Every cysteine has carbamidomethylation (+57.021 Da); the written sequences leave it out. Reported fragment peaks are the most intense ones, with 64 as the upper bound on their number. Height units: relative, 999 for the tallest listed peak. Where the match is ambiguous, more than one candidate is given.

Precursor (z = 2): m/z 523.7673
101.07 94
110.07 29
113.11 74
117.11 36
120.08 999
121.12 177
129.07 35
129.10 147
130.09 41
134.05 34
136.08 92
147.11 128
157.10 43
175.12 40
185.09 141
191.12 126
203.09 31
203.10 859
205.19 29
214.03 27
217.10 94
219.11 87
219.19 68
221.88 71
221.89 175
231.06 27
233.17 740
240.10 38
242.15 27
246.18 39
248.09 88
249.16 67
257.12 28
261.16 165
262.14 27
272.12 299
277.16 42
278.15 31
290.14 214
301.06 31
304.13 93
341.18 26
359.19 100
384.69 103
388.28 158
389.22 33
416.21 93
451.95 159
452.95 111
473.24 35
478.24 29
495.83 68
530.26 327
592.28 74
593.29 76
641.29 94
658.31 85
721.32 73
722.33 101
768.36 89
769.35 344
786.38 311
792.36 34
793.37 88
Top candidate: FIQQGGGPDK, secure
Mods: none | Precursor mass error: +0.8 ppm | Share of listed intensity explained: 49% | Source protein: ATP-dependent RNA helicase DDX1 (DDX1, Q92499) | Protein's organism: Homo sapiens | Neutral mass: 1045.520 Da | Stretches of unproven order: F1-I2
Ion assignments:
imm. F 120.08
a2 233.17
y8-NH3 769.35
y6 530.26
y8 786.38
b2 261.16
y1-H2O 129.10
y1 147.11
y8-H2O++ 384.69
y3 359.19
y7-NH3 641.29
imm. Q 101.07
y4 416.21
b8-NH3 768.36
y7 658.31
y1-NH3 130.09
y5 473.24
b3 389.22
int. QQ 257.12
y2 262.14
int. IQ 242.15
y3-H2O 341.18

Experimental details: The material is from Homo sapiens. Sample details: material: kidney tissue; method: LC-MS/MS, Q Exactive HF. Ions fragmented via HCD.